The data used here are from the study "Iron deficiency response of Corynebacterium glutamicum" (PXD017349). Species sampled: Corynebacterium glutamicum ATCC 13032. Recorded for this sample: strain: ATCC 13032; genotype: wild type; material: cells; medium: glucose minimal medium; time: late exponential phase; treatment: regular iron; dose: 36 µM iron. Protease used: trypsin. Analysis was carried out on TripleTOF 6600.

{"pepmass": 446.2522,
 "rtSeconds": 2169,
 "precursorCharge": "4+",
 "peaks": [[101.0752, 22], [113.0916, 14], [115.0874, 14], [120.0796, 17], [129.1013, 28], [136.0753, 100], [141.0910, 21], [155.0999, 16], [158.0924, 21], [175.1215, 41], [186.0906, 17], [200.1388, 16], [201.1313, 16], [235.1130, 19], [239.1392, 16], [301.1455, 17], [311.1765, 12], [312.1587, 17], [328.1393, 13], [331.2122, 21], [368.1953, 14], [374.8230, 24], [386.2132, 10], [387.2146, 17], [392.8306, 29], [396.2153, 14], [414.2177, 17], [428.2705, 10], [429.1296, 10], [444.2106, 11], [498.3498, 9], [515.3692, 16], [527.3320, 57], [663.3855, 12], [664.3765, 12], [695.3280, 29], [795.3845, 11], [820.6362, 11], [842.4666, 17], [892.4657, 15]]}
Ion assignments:
y5: 527.3320
y1: 175.1215
y1-NH3: 158.0924
y3: 331.2122
b3-NH3: 312.1587
a2: 200.1388
b3-H2O: 311.1765
y13²⁺: 663.3855
Plausible peptides: {"NLTQAAKDGKLDPVVGR": 0.90}
Chemical formula: C76H132N24O25 | Theoretical neutral mass: 1780.9795 Da | Mass error: +0.1 ppm | Explained intensity: 24% | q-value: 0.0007 | Taxon: Corynebacterium glutamicum | Measured neutral mass: 1780.980 Da | Stretches of unproven order: N1-Q4, A5-D12, P13-V14, V15-G16